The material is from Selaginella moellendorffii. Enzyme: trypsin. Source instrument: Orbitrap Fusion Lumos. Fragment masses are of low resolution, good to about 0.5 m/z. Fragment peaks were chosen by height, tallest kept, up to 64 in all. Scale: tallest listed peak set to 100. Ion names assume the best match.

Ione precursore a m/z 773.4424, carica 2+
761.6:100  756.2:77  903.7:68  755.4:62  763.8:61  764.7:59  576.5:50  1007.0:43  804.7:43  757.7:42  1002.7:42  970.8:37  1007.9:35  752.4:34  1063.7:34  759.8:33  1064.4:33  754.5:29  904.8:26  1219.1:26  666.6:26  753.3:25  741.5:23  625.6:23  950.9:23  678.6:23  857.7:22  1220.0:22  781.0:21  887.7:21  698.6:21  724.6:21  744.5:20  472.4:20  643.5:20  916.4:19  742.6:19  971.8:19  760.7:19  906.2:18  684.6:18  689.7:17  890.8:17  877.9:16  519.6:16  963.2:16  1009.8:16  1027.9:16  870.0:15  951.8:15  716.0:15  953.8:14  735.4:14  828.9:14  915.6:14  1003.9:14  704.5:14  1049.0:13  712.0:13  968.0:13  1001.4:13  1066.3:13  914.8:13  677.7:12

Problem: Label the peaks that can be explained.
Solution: y5 = 519.6, y6 = 576.5, y7 = 689.7, y8 = 804.7, y9 = 903.7, y10 = 1002.7, y13++ = 666.6, b6 = 643.5, b8 = 857.7, b9 = 970.8, b7-H2O = 724.6, b10-H2O = 1009.8, y9 13C = 904.8, b9 13C = 971.8, y10 13C = 1003.9

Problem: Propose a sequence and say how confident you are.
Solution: TLLSEVVDIGTASIK, probability 99%

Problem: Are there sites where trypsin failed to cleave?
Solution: No, none.

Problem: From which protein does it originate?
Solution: VHS domain-containing protein (SELMODRAFT_440067, D8R9V6), residues 164 to 178.